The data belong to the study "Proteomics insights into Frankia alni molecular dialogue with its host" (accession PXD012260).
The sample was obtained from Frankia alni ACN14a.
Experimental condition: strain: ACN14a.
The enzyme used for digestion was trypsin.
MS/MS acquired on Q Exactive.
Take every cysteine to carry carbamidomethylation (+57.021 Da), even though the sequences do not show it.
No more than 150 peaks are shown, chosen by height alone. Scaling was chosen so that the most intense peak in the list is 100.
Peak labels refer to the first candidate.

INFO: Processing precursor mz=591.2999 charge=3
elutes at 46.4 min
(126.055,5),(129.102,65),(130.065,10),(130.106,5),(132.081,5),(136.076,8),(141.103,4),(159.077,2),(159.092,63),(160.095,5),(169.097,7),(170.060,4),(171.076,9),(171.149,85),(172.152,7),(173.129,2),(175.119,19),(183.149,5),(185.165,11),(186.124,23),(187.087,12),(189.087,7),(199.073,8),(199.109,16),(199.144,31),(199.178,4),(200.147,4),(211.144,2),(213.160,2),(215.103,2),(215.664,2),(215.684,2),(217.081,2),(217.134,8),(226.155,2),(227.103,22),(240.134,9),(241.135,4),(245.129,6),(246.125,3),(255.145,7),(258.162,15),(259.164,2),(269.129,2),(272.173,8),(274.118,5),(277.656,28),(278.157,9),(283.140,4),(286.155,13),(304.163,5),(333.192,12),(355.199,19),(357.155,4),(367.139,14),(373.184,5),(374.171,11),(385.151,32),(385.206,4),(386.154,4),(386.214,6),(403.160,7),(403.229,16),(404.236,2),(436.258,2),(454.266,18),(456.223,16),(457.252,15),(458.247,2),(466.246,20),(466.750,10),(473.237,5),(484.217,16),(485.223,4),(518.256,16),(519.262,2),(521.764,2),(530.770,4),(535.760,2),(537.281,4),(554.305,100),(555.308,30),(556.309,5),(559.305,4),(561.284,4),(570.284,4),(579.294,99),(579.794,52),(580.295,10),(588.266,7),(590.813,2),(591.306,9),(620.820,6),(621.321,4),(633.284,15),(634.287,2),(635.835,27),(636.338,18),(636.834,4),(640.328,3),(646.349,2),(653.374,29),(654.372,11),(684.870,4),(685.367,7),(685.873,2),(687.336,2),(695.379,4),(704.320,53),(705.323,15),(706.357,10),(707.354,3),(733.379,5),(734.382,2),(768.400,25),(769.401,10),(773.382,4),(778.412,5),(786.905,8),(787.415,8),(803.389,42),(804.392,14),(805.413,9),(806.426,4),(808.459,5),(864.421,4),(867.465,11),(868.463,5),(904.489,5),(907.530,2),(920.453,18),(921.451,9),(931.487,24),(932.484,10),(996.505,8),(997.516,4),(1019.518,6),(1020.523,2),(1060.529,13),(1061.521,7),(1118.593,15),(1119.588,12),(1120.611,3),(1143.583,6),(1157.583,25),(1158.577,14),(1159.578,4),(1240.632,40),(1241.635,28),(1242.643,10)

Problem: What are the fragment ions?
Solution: 175.119 = y1 +R; 304.163 = y2 +E; 403.229 = y3 +V; 518.256 = y4 +D; 633.284 = y5 +D; 704.320 = y6 +A; 803.389 = y7 +V; 931.487 = y8 +K; 466.246 = y8^2; 1060.529 = y9 +E; 530.770 = y9^2; 1157.583 = y10 +P; 579.294 = y10^2; 635.835 = y11^2 +I; 685.367 = y12^2 +V; 778.412 = y13^2 +W; 217.081 = b2 +ES; 403.160 = b3 +W; 286.155 = y2-18; 521.764 = y9-18^2; 570.284 = y10-18^2; 199.073 = b2-18; 385.151 = b3-18; 484.217 = b4-18; 189.087 = a2; 355.199 = int PEK; 373.184 = int SWV; 454.266 = int PEKV; 640.328 = int PEKVAD; 159.092 = imm(W); 160.095 = imm(W) 13C; 386.154 = b3-18 13C; 404.236 = y3 13C; 466.750 = y8^2 13C; 485.223 = b4-18 13C; 519.262 = y4 13C; 579.794 = y10^2 13C; 580.295 = y10^2 13C2; 634.287 = y5 13C; 636.338 = y11^2 13C; 636.834 = y11^2 13C2; 685.873 = y12^2 13C; 705.323 = y6 13C; 804.392 = y7 13C; 932.484 = y8 13C; 1158.577 = y10 13C; 1159.578 = y10 13C2

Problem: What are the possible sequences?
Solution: ESWVIPEKVADDVER
Chance of being right: 0.99
Likely also present: VVFGKPFEVDVPANPR, 3+, precursor 590.99. Ions: 199.144 = b2; 272.173 = y2; 386.214 = y3; 457.252 = y4; 554.305 = y5; 653.374 = y6; 768.400 = y7; 867.465 = y8; 904.489 = b8; 996.505 = y9; 1118.593 = b10; 1143.583 = y10; 1240.632 = y11